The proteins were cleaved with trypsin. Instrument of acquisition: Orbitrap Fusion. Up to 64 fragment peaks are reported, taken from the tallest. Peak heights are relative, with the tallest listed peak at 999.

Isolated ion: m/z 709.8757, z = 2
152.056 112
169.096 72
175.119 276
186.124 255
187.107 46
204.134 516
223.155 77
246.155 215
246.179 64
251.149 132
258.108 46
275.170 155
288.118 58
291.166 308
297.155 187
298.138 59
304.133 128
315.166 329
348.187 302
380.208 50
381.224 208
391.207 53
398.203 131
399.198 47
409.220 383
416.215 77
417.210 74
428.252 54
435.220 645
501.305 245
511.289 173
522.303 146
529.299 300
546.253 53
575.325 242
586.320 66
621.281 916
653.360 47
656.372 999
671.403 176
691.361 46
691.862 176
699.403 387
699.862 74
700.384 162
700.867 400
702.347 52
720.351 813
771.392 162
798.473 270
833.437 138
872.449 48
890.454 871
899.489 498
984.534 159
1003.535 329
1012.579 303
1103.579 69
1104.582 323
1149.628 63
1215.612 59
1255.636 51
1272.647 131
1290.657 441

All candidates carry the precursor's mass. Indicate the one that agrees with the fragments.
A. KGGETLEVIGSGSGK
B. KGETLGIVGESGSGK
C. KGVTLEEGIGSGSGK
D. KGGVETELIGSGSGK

The answer is B.

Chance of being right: 99%
Assignments:
  169.096 b2-NH3
  186.124 b2
  187.107 y2-NH3
  204.134 y2
  288.118 GET internal
  291.166 y3
  297.155 b3-H2O
  298.138 b3-NH3
  315.166 b3
  348.187 y4
  398.203 b4-H2O
  416.215 b4
  417.210 y5-H2O
  428.252 b9 2+
  435.220 y5
  501.305 a5
  511.289 b5-H2O
  529.299 b5
  546.253 y6-H2O
  586.320 b6
  621.281 y7
  699.403 b7
  700.867 precursor-H2O 2+
  702.347 y8-H2O
  720.351 y8
  798.473 b8
  833.437 y9
  872.449 y10-H2O
  890.454 y10
  984.534 b10
  1003.535 y11
  1104.582 y12
  1215.612 b13
  1272.647 b14
  1290.657 y14